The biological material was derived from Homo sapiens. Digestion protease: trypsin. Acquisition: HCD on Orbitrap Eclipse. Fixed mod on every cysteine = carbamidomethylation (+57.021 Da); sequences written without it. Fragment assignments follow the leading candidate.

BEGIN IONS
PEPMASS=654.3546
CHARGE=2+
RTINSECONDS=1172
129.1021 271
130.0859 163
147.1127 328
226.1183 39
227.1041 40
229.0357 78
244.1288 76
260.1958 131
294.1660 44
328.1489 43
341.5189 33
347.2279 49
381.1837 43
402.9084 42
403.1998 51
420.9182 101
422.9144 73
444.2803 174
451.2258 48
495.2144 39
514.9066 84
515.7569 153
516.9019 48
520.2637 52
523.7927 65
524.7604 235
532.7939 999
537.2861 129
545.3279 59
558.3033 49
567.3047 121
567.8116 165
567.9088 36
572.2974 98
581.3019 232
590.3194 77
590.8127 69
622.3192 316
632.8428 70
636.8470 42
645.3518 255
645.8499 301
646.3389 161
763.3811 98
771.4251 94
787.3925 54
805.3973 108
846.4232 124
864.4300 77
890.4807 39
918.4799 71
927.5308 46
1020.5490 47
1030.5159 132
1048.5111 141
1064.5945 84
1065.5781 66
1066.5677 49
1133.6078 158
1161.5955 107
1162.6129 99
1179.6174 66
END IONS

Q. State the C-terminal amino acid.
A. Lysine, symbol K.

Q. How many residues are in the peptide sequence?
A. 11 amino acid residues.

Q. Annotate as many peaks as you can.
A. 147.1127 = y1 +K, 260.1958 = y2 +I, 347.2279 = y3 +S, 444.2803 = y4 +P, 545.3279 = y5 +T, 771.4251 = y7 +PE, 927.5308 = y8 +R, 532.7939 = y9^2 +H, 1179.6174 = y10 +D, 244.1288 = b2 +KD, 381.1837 = b3 +H, 537.2861 = b4 +R, 763.3811 = b6 +PE, 864.4300 = b7 +T, 1048.5111 = b9 +PS, 524.7604 = b9^2, 1161.5955 = b10 +I, 581.3019 = b10^2, 129.1021 = y1-H2O, 130.0859 = y1-NH3, 523.7927 = y9-H2O^2, 226.1183 = b2-H2O, 227.1041 = b2-NH3, 520.2637 = b4-NH3, 846.4232 = b7-H2O, 515.7569 = b9-H2O^2, 572.2974 = b10-H2O^2, 1133.6078 = a10, 645.3518 = precursor-H2O^2, 645.8499 = precursor-NH3^2, 294.1660 = HR internal, 328.1489 = PET internal

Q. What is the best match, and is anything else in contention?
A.
1) KDHRPETPSIK [99%]